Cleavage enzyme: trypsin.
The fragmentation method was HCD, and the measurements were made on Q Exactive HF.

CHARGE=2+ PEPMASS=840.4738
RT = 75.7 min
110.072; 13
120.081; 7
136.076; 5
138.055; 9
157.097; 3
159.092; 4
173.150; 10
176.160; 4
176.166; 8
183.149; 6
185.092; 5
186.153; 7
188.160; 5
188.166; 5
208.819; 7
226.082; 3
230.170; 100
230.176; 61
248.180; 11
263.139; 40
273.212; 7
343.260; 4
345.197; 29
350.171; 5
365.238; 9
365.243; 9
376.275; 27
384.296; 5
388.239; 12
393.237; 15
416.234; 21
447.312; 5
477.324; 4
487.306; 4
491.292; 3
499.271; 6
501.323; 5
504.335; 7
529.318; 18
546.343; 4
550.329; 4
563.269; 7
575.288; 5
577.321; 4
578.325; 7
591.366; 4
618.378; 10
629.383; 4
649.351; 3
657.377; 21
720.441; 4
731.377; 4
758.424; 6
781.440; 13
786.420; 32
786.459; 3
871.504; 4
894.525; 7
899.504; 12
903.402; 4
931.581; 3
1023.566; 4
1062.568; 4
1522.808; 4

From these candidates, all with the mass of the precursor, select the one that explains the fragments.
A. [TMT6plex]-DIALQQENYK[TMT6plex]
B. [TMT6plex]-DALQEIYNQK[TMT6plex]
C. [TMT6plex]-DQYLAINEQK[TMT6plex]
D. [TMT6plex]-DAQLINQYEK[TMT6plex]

Answer B: [TMT6plex]-DALQEIYNQK[TMT6plex]. How many b and y ions match? 3 for A, 13 for B, 3 for C and 5 for D.

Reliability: firm
Fragment assignments: Imm-Y at 136.076; tag ion at 230.170; b1+ at 345.197; y1+ at 376.275; a2+ at 388.239; b2+ at 416.234; y2-NH3+ at 487.306; a3+ at 501.323; y2+ at 504.335; b3+ at 529.318; y3+ at 618.378; a4+ at 629.383; b4+ at 657.377; a5+ at 758.424; y4+ at 781.440; b5+ at 786.420; a6+ at 871.504; y5+ at 894.525; b6+ at 899.504; y6+ at 1023.566; b7+ at 1062.568